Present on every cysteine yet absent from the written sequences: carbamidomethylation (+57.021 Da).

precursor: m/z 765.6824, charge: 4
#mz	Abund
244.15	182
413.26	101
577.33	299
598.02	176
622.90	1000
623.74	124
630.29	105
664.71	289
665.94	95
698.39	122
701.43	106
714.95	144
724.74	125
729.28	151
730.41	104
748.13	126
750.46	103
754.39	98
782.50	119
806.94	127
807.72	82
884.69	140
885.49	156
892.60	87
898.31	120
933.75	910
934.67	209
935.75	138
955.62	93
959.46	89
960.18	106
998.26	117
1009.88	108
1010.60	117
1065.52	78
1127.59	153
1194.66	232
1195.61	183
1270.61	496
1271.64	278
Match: LAALKPGMPWEPGVALTPLPEPGKSDFLK
Confidence: probable
Other contenders: none
Formula: C144H227N33O38S
Calculated mass: 3058.6566 Da
Matched intensity: 53%
Backbone bonds with an ion: 7 of 28
Measured neutral mass: 3058.700 Da
Residues whose order the peaks leave open: L1-A2, A3-M8, P9-W10, P12-V14, A15-L16, P18-K29
Assigned peaks:
622.90	y18+++
933.75	y18++
577.33	b6-NH3
664.71	y12++
1194.66	b11
1195.61	b11 isotope
598.02	b11++
885.49	y17++ or b26+++
714.95	y13++
806.94	y15++
724.74	b14++
782.50	b8
998.26	y19++
959.46	y27+++
1065.52	b10

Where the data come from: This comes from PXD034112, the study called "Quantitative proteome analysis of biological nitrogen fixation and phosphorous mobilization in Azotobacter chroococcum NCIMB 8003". Sample details: organism: Azotobacter chroococcum; strain: NCIMB 8003; material: cells. Proteolysis: trypsin. The measurements used Orbitrap Fusion as the mass spectrometer and CID for fragmentation. Fragment tolerance: 0.5 m/z.